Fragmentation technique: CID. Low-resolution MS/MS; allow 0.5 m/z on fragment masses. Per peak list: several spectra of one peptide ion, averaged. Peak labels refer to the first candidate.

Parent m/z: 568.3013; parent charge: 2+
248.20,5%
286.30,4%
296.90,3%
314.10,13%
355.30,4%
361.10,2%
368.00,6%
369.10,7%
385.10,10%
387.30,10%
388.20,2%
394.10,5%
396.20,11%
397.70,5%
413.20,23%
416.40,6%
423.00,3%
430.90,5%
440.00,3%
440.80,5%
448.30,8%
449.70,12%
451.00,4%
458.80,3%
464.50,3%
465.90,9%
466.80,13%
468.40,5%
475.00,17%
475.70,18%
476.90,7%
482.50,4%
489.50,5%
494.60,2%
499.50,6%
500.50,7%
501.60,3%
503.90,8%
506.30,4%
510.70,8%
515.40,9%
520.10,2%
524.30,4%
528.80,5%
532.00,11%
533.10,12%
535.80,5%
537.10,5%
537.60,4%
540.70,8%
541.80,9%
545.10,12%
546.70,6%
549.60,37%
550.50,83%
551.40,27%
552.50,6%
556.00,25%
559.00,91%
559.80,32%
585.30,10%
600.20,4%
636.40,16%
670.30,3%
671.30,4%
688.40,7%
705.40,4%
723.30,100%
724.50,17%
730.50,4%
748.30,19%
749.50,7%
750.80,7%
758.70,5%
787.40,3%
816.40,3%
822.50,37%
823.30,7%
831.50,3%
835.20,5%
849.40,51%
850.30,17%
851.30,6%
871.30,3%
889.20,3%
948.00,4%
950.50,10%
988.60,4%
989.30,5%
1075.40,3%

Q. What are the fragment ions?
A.
y2 248.20
y3 361.10
y4 448.30
y5 549.60
y6 636.40
y7 723.30
y8 822.50
y9 950.50
y9^2+ 475.70
y10^2+ 533.10
b3 314.10
b4 413.20
b7 688.40
y7-H2O 705.40
b4-NH3 396.20
b7-H2O 670.30
b7-NH3 671.30
a4 385.10
precursor-H2O^2+ 559.00

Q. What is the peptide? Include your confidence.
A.
  ANQVSSTSLTK [99%]

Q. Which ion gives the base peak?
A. m/z 723.30: y7, the last 7 residues (SSTSLTK), charge 1+.

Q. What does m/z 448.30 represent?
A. The signal at m/z 448.30 is annotated y4: the last 4 residues (SLTK), charge 1+.